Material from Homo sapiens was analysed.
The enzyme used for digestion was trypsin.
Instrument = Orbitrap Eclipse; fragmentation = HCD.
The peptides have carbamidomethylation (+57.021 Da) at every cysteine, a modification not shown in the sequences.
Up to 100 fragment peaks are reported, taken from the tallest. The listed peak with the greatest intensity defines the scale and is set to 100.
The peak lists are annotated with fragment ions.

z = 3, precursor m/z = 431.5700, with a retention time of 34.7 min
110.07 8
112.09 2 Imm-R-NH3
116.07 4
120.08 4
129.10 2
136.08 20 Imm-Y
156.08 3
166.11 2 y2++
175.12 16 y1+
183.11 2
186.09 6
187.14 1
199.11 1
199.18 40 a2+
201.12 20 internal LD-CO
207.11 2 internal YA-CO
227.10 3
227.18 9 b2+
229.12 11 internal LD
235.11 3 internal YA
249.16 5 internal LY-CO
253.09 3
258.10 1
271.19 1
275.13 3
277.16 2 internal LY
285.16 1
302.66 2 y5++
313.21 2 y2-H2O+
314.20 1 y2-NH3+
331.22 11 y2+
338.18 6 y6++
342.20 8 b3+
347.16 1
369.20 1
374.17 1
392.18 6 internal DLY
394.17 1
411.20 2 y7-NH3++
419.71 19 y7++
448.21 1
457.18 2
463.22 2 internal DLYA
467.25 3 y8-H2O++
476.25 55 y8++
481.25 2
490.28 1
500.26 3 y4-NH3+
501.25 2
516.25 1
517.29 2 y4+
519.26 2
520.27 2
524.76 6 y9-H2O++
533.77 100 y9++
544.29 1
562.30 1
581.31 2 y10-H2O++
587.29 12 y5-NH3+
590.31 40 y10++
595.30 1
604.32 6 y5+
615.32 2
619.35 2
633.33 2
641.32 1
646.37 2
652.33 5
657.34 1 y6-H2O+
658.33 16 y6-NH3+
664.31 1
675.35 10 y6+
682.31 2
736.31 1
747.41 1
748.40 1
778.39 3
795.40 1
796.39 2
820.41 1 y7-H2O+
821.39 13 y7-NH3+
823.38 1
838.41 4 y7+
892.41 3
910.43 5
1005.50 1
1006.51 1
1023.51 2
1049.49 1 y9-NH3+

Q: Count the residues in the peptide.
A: 11 residues.

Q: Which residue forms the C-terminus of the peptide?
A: Arginine, i.e. R.

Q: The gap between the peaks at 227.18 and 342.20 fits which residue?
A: The difference is 115.02, which corresponds to aspartate (D), residue mass 115.03.

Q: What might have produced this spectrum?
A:
1. LLDLYASGERR, 0.99

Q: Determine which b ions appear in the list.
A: b2 and b3.